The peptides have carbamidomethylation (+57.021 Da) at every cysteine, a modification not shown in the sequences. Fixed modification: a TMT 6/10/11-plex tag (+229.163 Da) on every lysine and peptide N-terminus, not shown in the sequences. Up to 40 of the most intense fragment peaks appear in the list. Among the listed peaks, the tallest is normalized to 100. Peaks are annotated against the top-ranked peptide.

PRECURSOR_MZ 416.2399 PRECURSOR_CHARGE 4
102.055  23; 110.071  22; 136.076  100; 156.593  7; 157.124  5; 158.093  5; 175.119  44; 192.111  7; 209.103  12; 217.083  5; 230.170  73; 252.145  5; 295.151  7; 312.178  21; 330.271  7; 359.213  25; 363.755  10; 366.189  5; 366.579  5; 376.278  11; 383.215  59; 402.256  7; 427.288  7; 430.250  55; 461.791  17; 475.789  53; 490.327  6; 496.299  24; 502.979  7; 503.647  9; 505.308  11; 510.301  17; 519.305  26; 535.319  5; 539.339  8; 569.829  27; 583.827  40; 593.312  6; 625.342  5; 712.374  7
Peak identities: E immonium 102.055, H immonium 110.071, Y immonium 136.076, y_2++ 156.593, y_1-NH3+ 158.093, y_1+ 175.119, y_3++ 192.111, internal-AH 209.103, internal-SE 217.083, intact tag 230.170, y_2-NH3+ 295.151, y_2+ 312.178, b_1+ 359.213, y_3-NH3+ 366.189, y_3+ 383.215, a_2+ 402.256, b_2+ 430.250, b_4++ 475.789, y_4+ 496.299, b_5-H2O++ 510.301, b_5++ 519.305, y_7++ 535.319, b_6++ 583.827, b_3+ 593.312, y_5+ 625.342, y_6+ 712.374
Peptide call: EAYKSEIAHR (0.99)
Mods: only the fixed ones; Calculated mass: 1660.9302 Da; Mass error: +0.1 ppm; Matched intensity: 83%; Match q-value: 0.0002; Precursor neutral mass: 1660.930 Da; Order not fixed by the main ion series: none

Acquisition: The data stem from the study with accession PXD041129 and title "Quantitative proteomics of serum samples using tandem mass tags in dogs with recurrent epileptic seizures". This one is from Canis lupus. Serum proteomes of dogs were compared across four groups: healthy controls, idiopathic epilepsy with antiepileptic medication, idiopathic epilepsy without medication, and structural epilepsy. Samples were labeled with TMT six-plex and pooled with an internal standard. Serum proteins reduced, alkylated, acetone precipitated, trypsin digested, TMT six-plex labeled, combined with internal standard pool; nanoLC C18 120 min gradient, Q Exactive Plus DDA Top8. Recorded for this sample: material: serum. Cleavage enzyme: trypsin.